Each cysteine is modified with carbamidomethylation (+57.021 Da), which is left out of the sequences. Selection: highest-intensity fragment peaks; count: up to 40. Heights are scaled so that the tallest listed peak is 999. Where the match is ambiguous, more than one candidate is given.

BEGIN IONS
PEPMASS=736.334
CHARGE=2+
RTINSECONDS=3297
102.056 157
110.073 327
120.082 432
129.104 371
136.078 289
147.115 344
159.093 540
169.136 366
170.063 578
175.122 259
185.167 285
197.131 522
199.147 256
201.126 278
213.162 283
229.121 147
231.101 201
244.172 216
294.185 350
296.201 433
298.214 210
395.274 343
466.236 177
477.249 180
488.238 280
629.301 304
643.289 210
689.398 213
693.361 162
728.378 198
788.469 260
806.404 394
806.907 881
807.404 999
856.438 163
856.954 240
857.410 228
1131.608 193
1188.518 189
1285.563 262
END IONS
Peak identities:
147.12 → y(1) +K
294.19 → y(2) +F
466.24 → y(4) +GD
629.30 → y(5) +Y
728.38 → y(6) +V
857.41 → y(7) +E
1188.52 → y(10) +DDT
1285.56 → y(11) +P
643.29 → y(11)(2+)
129.10 → y(1)-18
102.06 → immonium E
120.08 → immonium F
136.08 → immonium Y
159.09 → immonium W
Leading candidate: WPDDTEVYGDFK
Posterior probability: 99%
Modifications: none | Explained intensity: 32% | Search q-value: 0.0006 | Observed mass: 1470.653 Da | Cleavage: one end was not made by the enzyme | Order taken from the database: D3-T5, G9-D10

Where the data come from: Organism: Homo sapiens. Conditions of this sample: strain: HK-2; material: cells; treatment: sodium oxalate. For digestion, trypsin was used. Spectra were acquired by HCD fragmentation; the instrument was Q Exactive.